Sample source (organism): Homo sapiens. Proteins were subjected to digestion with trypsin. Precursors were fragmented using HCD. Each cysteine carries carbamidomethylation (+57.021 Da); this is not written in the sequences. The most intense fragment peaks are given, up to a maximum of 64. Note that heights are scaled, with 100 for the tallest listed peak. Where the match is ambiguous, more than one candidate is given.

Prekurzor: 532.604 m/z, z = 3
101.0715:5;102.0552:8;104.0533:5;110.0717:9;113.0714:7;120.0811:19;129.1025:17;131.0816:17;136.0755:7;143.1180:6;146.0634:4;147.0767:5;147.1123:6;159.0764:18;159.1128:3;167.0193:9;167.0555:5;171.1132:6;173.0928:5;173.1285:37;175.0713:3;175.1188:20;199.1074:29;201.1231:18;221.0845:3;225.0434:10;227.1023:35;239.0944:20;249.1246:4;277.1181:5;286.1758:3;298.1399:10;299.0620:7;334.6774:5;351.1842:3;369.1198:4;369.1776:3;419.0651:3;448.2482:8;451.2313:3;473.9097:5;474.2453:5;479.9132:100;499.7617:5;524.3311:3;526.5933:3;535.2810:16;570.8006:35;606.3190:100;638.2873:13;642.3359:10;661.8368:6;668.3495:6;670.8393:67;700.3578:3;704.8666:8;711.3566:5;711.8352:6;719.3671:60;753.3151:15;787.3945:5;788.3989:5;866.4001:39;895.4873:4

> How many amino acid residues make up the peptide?
15 residues in total.

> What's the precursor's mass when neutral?
1594.790 Da, obtained as 3 × (m/z − 1.00728).

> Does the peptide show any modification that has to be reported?
No, there is none to report.

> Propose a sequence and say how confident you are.
  ASPEAAAAREPCPLR - confident

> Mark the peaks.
{"175.1188": "y_1", "642.3359": "y_5", "499.7617": "y_8^2", "535.2810": "y_9^2", "570.8006": "y_10^2", "606.3190": "y_11^2", "670.8393": "y_12^2", "719.3671": "y_13^2", "479.9132": "y_13^3", "159.0764": "b_2", "661.8368": "y_12-H2O^2", "131.0816": "a_2", "298.1399": "int. PEA", "369.1776": "int. PEAA", "102.0552": "Imm-E"}